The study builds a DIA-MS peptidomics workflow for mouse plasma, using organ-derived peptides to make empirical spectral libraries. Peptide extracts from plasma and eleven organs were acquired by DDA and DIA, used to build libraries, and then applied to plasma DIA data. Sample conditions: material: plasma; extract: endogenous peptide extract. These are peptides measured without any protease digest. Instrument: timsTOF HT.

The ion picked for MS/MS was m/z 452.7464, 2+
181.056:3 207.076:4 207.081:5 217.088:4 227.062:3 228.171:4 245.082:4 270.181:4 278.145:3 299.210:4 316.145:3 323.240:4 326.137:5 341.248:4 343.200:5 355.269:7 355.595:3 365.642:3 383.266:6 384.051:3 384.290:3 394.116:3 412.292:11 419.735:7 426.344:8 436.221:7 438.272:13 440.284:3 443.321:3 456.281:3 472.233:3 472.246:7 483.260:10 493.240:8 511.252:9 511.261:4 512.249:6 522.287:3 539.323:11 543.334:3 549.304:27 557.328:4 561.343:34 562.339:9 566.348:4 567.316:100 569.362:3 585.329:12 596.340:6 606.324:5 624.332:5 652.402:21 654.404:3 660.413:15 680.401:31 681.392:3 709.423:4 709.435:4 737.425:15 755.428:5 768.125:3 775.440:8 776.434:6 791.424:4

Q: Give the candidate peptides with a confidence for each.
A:
1) EDVKLLGM, 99%

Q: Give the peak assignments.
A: y2+ 207.081, int. VK 228.171, b3-H2O+ 326.137, int. DVK 343.200, int. KLL 355.269, int. KLLG 412.292, int. DVKL 456.281, b4+ 472.246, a5+ 557.328, y5+ 561.343, b5-H2O+ 567.316, b5+ 585.329, y6+ 660.413, b6-H2O+ 680.401, b6-NH3+ 681.392, b7-H2O+ 737.425, b7+ 755.428, y7+ 775.440

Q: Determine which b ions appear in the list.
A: b4, b5 and b7.